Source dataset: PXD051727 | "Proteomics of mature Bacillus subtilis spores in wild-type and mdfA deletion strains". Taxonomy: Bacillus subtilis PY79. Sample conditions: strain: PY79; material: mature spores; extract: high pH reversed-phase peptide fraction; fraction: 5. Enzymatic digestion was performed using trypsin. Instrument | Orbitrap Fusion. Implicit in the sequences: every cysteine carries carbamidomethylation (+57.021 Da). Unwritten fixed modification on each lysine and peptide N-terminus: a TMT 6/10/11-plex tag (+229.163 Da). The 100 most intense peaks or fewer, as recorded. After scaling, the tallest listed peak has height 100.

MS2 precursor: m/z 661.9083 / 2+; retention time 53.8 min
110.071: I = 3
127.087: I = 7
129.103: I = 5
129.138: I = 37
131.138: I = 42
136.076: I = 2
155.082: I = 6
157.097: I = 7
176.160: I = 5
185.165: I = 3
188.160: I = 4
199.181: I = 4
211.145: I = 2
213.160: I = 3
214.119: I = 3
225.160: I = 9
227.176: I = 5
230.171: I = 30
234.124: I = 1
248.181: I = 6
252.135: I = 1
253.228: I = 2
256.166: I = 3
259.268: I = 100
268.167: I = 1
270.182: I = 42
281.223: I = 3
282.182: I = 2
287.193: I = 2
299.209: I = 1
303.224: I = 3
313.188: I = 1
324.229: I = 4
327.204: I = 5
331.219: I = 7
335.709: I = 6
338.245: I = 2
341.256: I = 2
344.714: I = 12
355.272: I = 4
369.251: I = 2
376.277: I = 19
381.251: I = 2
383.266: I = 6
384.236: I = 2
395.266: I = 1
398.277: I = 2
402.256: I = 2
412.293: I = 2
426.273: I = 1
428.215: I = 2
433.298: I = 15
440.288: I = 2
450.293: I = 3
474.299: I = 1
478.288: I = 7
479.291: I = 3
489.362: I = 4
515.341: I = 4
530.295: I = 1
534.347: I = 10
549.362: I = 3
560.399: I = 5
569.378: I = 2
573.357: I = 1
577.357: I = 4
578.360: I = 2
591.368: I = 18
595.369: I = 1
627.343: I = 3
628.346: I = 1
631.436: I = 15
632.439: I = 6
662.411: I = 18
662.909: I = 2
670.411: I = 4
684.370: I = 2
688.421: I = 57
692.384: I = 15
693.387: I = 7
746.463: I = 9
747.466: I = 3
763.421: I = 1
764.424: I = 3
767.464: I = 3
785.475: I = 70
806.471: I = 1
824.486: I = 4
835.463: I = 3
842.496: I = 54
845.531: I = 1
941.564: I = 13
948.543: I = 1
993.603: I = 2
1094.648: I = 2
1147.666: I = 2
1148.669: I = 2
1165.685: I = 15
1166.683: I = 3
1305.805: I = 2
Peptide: TFVN(deam)AALK
Confidence: 0.90
Alternatives: -
PTMs: deamidation on N4
Chemical formula: C56[13C]8H105N11[15N]2O16
Monoisotopic mass: 1321.8011 Da
Precursor mass error: +0.7 ppm
Bond coverage: 7 of 7
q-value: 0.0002
Protein match: S-adenosylmethionine decarboxylase proenzyme (speH, O34426)
Taxon: Bacillus subtilis
Precursor neutral mass: 1321.802 Da
Stretches of unproven order: none
Matched peaks:
- 131.138: reporter
- 129.138: reporter
- 230.171: intact tag
- 376.277: y1
- 631.436: y4
- 692.384: b4
- 746.463: y5
- 331.219: b1
- 693.387: b4 isotope
- 478.288: b2
- 632.439: y4 isotope
- 560.399: y3
- 577.357: b3
- 489.362: y2
- 747.466: y5 isotope
- 303.224: a1
- 450.293: a2
- 479.291: b2 isotope
- 549.362: a3
- 578.360: b3 isotope
- 763.421: b5
- 845.531: y6